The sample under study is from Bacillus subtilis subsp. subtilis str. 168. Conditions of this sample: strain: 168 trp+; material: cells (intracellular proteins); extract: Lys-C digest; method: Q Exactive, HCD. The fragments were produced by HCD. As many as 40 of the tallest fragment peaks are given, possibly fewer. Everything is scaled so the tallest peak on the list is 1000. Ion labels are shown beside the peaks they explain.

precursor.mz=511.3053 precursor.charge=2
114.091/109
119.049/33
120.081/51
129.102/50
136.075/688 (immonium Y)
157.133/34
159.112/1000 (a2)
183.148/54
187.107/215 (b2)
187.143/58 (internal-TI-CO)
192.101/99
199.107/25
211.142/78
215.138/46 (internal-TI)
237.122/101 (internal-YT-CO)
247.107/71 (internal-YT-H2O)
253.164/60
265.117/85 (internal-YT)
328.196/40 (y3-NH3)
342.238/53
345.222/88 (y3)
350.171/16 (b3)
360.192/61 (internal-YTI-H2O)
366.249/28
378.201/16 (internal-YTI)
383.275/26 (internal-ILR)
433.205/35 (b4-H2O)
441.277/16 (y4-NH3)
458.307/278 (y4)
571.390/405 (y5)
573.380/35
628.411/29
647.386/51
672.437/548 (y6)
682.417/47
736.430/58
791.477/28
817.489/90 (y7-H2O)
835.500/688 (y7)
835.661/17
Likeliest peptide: SVYTILRAV
Certainty: secure, 99%
PTMs: none; Chemical formula: C47H80N12O13; Calculated mass: 1020.5968 Da; Precursor mass error: -0.7 ppm; Intensity explained: 83%; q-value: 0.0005; Residues the ladder does not order: S1-V2, R7-V9